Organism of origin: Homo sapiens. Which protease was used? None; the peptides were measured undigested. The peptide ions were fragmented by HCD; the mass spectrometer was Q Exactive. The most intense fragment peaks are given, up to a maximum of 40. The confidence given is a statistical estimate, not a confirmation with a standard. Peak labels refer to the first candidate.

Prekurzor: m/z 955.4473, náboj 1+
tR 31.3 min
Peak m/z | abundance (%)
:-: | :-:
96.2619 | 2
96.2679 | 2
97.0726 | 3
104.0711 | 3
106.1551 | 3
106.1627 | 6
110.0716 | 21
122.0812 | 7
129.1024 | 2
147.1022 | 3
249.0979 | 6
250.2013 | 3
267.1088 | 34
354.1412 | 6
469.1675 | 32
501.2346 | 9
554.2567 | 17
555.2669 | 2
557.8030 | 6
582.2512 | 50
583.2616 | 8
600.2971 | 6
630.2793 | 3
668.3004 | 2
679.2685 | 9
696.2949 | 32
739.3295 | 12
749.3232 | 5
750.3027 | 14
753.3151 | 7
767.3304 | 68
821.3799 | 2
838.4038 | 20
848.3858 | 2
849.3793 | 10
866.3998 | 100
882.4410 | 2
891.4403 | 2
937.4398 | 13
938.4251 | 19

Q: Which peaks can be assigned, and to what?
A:
267.1088: b(2)
354.1412: b(3)
469.1675: b(4)
582.2512: b(5)
696.2949: b(6)
767.3304: b(7)
866.3998: b(8)
679.2685: b(6)-NH3
749.3232: b(7)-H2O
750.3027: b(7)-NH3
848.3858: b(8)-H2O
849.3793: b(8)-NH3
554.2567: a(5)
668.3004: a(6)
838.4038: a(8)
937.4398: prec-H2O
938.4251: prec-NH3
110.0716: Imm-H

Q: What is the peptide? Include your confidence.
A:
1) HESDINAVA [99%]

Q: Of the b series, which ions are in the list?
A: b2, b3, b4, b5, b6, b7 and b8.

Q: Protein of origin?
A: Guanine nucleotide-binding protein G(I)/G(S)/G(T) subunit beta-2 (GNB2, P62879), residues 225 to 233.